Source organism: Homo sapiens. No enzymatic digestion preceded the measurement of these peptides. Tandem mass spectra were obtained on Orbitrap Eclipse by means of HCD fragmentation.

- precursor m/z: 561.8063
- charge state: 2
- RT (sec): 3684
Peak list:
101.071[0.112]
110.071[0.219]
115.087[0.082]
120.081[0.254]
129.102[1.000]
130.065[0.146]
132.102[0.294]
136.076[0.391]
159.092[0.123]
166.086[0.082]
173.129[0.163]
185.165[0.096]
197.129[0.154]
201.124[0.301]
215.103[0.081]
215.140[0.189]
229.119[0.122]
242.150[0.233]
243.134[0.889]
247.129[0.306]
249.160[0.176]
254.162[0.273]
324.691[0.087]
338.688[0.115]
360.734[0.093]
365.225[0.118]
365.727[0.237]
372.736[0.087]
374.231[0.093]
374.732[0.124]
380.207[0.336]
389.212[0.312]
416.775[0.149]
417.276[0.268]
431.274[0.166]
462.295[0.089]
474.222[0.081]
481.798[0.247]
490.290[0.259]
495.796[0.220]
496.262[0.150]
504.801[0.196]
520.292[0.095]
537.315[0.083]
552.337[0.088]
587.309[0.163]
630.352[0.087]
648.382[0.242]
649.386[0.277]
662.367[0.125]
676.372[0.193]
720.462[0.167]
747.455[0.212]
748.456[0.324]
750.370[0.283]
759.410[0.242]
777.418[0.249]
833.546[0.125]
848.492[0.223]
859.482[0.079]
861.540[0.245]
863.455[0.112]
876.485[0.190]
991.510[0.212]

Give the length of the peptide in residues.
9 residues in total.

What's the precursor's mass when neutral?
1121.598 Da, calculated as (m/z − 1.00728) × 2.

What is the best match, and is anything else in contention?
1) RPHVWTVDL 0.99

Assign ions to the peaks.
y1 at 132.102; y2 at 247.129; b2 at 254.162; b4 at 490.290; b5 at 676.372; b5++ at 338.688; b6 at 777.418; b6++ at 389.212; b7 at 876.485; b8 at 991.510; b8++ at 496.262; y2-H2O at 229.119; b6-H2O at 759.410; b6-H2O++ at 380.207; a4 at 462.295; a7 at 848.492; immonium H at 110.071; immonium W at 159.092
Probably co-isolated: RYLSKVLEL (2+), giving y3 at 374.231; b4 at 520.292; b5 at 648.382; b6 at 747.455